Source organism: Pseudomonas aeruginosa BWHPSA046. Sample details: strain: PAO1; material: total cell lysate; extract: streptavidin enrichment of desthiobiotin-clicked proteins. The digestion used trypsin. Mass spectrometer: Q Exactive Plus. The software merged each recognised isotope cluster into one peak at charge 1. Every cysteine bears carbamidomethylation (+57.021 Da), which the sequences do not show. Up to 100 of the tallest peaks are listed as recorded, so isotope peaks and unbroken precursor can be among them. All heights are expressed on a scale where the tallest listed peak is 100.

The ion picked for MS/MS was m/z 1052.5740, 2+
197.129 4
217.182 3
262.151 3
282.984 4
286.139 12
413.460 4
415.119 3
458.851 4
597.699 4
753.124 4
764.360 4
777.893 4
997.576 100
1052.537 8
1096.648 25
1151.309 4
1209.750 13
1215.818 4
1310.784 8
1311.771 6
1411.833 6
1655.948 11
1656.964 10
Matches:
1. VADYPFTTLVPNLGVVSVGR [0.90]
Chemical formula: C97H154N24O28
Theoretical neutral mass: 2103.1364 Da
Mass error: -1.4 ppm
Matched intensity: 76%
Bonds covered: 7 of 19
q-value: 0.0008
Organism: Pseudomonas aeruginosa
Order taken from the database: V1-D3, P5-F6, P11-R20
Ions assigned:
internal VP 197.129
b3 286.139
y10 997.576
y11 1096.648
y12 1209.750
y13 1310.784
y14 1411.833
y16 1655.948
y16 isotope 1656.964